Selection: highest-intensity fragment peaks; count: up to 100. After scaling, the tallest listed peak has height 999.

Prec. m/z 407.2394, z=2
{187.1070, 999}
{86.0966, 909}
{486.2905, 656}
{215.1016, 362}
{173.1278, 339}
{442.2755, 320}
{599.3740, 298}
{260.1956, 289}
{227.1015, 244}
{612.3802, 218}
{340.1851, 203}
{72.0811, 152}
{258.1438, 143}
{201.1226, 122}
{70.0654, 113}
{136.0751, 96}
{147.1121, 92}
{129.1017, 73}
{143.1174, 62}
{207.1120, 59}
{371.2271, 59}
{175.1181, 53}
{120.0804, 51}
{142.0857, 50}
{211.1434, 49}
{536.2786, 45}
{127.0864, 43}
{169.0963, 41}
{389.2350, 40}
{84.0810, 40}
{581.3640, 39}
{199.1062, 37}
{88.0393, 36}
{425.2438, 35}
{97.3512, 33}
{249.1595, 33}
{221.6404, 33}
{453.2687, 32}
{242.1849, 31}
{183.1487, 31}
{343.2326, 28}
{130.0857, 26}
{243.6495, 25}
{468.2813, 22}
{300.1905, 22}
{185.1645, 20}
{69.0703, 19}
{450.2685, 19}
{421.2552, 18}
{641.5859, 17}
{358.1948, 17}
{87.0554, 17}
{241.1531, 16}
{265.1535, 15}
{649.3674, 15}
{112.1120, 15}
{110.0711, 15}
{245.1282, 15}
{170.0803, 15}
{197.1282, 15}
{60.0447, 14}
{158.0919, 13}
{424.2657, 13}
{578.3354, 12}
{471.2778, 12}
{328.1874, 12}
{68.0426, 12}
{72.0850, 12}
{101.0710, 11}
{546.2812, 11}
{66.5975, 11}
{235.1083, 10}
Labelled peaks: y1 +K (147.1121) | y2 +L (260.1956) | y3 +E (389.2350) | y4 +P (486.2905) | y4^2 (243.6495) | y5 +I (599.3740) | y5^2 (300.1905) | b2 +DV (215.1016) | b3 +I (328.1874) | y1-H2O (129.1017) | y1-NH3 (130.0857) | y2-H2O (242.1849) | y3-H2O (371.2271) | y4-H2O (468.2813) | y5-H2O (581.3640) | a1 (88.0393) | a2 (187.1070) | int. IP-CO (183.1487) | int. PE-CO (199.1062) | int. IP (211.1434) | int. PE (227.1015) | int. IPE (340.1851) | int. IPEL (453.2687) | imm. P (70.0654) | imm. V (72.0811) | imm. K-NH3 (84.0810) | imm. L/I (86.0966)
Putative IDs:
  DVIPELK, probability 0.98
Chemical formula: C37H64N8O12
Share of listed intensity explained: 69%
Cleavages seen: 5 of 6
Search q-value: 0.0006
Protein match: Hydroxysteroid dehydrogenase-like protein 2 (HSDL2, A0A8C0SQF5)
Location: 493-499

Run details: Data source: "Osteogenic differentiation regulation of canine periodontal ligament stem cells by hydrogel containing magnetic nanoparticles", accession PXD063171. The biological source of the sample is Canis lupus lupus. The sample: material: periodontal ligament stem cells. Digestion enzyme: trypsin. The instrument used was Q Exactive.